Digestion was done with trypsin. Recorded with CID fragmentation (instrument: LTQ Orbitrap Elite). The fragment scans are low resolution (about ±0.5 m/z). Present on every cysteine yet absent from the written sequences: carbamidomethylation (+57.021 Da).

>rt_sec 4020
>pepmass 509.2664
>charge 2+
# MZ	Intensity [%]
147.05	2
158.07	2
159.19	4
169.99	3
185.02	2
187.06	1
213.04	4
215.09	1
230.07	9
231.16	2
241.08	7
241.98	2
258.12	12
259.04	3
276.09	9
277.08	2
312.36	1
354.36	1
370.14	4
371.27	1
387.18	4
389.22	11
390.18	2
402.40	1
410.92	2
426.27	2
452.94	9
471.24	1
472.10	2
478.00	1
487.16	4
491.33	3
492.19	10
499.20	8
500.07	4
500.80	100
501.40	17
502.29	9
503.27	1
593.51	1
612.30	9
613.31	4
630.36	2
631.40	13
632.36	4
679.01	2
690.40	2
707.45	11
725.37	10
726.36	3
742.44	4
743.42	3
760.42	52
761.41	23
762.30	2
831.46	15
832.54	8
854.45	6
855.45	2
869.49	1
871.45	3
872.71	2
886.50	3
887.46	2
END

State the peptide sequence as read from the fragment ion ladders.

The precursor, m/z 509.2664 with charge state 2+, has neutral mass 1016.518 Da.

y series from the C-terminal end, starting value H2O + H+ (19.018):
y2 276.09: +257.07 = a gap, perhaps A + W, or C(+57.02) + P, or E + K/Q, or R + T
y3 389.22: +113.13 = L/I
y4 502.29: +113.07 = L/I
y5 631.40: +129.11 = E
y6 760.42: +129.02 = E
y7 831.46: +71.04 = A
Taking the last y ion from MH+ leaves 186.07 = W

Stepping through the b ions from the N-terminus, beginning from a proton (1.007):
b2 258.12: +257.11 = a gap, perhaps A + W, or C(+57.02) + P, or E + K/Q, or R + T
b3 387.18: +129.06 = E
b? 871.45: +484.27 = an unread stretch
Last b -> MH+ - H2O (whole peptide): 128.06 = K/Q

Between the cleavages of b 871.45 and y 276.09, by the precursor mass: 129.01 = E

This spectrum was matched to WAEEILEK, which has a computed mass of 1016.518 Da. The steps do not tell L from I or K from Q, so the letters chosen there are not shown by the ladders.

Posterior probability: 0.99
Marked peaks:
760.42 → y6
761.41 → y6 M+1
831.46 → y7
631.40 → y5
258.12 → b2
389.22 → y3
725.37 → b6-NH3
230.07 → a2
612.30 → b5-NH3
276.09 → y2
502.29 → y4
832.54 → y7 M+1
499.20 → b4-NH3
241.08 → b2-NH3
854.45 → b7-NH3
387.18 → b3
632.36 → y5 M+1
370.14 → b3-NH3
871.45 → b7
726.36 → b6-NH3 M+1
855.45 → b7-NH3 M+1
390.18 → y3 M+1
503.27 → y4 M+1